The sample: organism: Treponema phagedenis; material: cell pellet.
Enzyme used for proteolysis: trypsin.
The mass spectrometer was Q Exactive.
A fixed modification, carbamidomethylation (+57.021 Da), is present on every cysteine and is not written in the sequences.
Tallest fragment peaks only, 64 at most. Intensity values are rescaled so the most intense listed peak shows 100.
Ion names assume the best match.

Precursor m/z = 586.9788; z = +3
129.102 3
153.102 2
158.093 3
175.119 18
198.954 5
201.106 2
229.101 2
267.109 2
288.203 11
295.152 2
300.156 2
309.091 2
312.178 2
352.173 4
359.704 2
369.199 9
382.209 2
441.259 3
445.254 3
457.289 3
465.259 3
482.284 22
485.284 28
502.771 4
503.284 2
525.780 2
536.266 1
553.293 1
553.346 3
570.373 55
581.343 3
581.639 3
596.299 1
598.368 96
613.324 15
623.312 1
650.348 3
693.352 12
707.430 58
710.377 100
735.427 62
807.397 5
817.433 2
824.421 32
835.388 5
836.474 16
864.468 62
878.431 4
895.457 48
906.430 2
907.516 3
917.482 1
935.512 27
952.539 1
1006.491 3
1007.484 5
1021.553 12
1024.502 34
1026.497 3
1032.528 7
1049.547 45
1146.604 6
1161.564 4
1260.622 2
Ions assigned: y1-NH3 (158.093), y1 (175.119), internal-PM-CO (201.106), internal-PM (229.101), internal-HE (267.109), y2-NH3 (295.152), y2 (312.178), y3-NH3 (352.173), b6-NH3 2+ (359.704), y3 (369.199), a4 (457.289), y4-NH3 (465.259), y4 (482.284), b4 (485.284), internal-PMLGH (536.266), a5 (570.373), b5-NH3 (581.343), y5-NH3 (596.299), b5 (598.368), y5 (613.324), y6-NH3 (693.352), a6 (707.430), y6 (710.377), b6 (735.427), y7-NH3 (807.397), y7 (824.421), a7 (836.474), b7 (864.468), y8-NH3 (878.431), y8 (895.457), a8 (907.516), b8 (935.512), y9-H2O (1006.491), a9 (1021.553), y9 (1024.502), b9-NH3 (1032.528), b9 (1049.547), b10 (1146.604), y10 (1161.564), b11-NH3 (1260.622)
Interpretation: RVTQLHEANPMLGHR, 0.99
Observed mass: 1757.915 Da | Stretches of unproven order: R1-Q4